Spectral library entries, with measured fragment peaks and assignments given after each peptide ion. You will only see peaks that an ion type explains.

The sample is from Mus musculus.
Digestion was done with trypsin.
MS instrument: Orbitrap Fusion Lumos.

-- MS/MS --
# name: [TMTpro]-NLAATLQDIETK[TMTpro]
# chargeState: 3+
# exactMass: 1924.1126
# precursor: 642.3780
#m/e;Relative intensity;assignment
187.144;13;int. TL-CO
201.123;15;int. DI-CO
215.139;11;int. TL
216.098;4;int. QD-CO
229.118;6;int. DI
242.149;10;int. LQ
243.133;6;int. IE
244.092;26;int. QD
305.214;23;tag ion
357.177;22;int. LQD
419.257;26;b1
451.320;100;y1
458.224;7;int. TLQD
504.346;10;a2
532.341;68;b2
552.367;91;y2
575.383;8;a3
603.378;93;b3
646.420;6;a4
663.399;18;y3-H2O
674.415;91;b4
681.410;76;y3
747.468;8;a5
757.453;72;b5-H2O
775.463;91;b5
794.494;18;y4
870.536;18;b6-H2O
888.546;17;b6
891.511;4;y5-H2O
909.521;21;y5
1016.604;4;b7
1020.552;5;y6-NH3
1037.579;6;y6
1114.608;4;b8-NH3
1131.633;24;b8
How sure: 99%

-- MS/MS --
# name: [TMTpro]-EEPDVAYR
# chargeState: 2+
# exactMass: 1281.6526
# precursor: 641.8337
#m/e;Relative intensity;assignment
112.087;3;R-NH3 immonium
136.075;18;Y immonium
158.092;10;y1-NH3
175.119;49;y1
305.214;20;tag ion
312.155;15;int. PDV
321.155;20;y2-NH3
324.118;3;int. EPD-H2O
338.182;7;y2
342.129;3;int. EPD
383.192;11;int. PDVA
392.192;11;y3-NH3
406.262;4;a1
409.219;9;y3
434.256;14;b1
491.259;4;y4-NH3
508.287;100;y4
535.305;5;a2
546.254;2;int. PDVAY
563.299;24;b2
606.288;3;y5-NH3
720.367;15;y6
775.378;46;b4
849.411;4;y7
874.443;3;b5
945.480;4;b6
How sure: 99%

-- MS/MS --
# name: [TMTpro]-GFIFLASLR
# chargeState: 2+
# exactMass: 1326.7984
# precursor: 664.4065
#m/e;Relative intensity;assignment
120.081;23;F immonium
158.092;5;y1-NH3
175.119;26;y1
271.176;5;y2-NH3
288.203;3;y2
305.214;9;tag ion
358.208;4;y3-NH3
362.236;6;b1
375.235;3;y3
429.245;3;y4-NH3
446.272;3;y4
481.309;3;a2
509.304;10;b2
559.356;3;y5
594.393;3;a3
622.388;23;b3
655.401;2;precursor-H2O^2+
689.396;2;y6-NH3
706.424;6;y6
741.461;3;a4
769.456;31;b4
819.508;3;y7
882.539;14;b5
953.576;7;b6
966.575;5;y8
1022.596;9;b7-H2O
1040.609;3;b7
1327.805;100;precursor
How sure: 99%

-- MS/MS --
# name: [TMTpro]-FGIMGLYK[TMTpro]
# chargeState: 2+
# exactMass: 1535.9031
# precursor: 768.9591
#m/e;Relative intensity;assignment
120.080;53;F immonium
136.075;32;Y immonium
305.214;53;tag ion
424.288;16;a1
451.319;100;y1
452.282;36;b1
509.304;31;b2
594.393;20;a3
614.382;22;y2
622.388;24;b3
727.468;6;y3
753.428;15;b4
784.488;16;y4
810.449;21;b5
895.537;8;a6
915.526;20;y5
923.533;17;b6
1085.631;9;y7
1086.598;4;b7
How sure: 99%